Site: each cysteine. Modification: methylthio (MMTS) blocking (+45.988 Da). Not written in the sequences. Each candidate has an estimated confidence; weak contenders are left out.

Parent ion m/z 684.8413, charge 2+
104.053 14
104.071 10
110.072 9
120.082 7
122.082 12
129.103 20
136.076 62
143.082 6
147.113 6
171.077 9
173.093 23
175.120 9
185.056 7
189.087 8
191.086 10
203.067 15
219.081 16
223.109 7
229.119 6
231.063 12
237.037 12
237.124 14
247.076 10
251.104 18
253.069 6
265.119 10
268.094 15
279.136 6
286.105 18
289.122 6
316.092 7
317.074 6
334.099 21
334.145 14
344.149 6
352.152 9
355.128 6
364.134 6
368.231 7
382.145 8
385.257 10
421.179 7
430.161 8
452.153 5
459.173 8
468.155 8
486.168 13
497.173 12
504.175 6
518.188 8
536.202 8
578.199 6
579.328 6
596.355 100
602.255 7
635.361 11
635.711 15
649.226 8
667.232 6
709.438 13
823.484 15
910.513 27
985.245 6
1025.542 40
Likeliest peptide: DDIDSNIPNPLR (near certain, 99%)
Precursor error: -0.0 ppm
Matched intensity: 32%
Bonds covered: 8 of 11
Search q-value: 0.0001
Species: Saccharomyces cerevisiae
Assigned peaks: 175.120 y1 +R | 385.257 y3 +PL | 596.355 y5 +PN | 709.438 y6 +I | 823.484 y7 +N | 910.513 y8 +S | 1025.542 y9 +D | 231.063 b2 +DD | 344.149 b3 +I | 459.173 b4 +D | 368.231 y3-NH3 | 579.328 y5-NH3 | 203.067 a2

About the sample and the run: The sample was taken from Saccharomyces cerevisiae. Enzyme used for proteolysis: trypsin.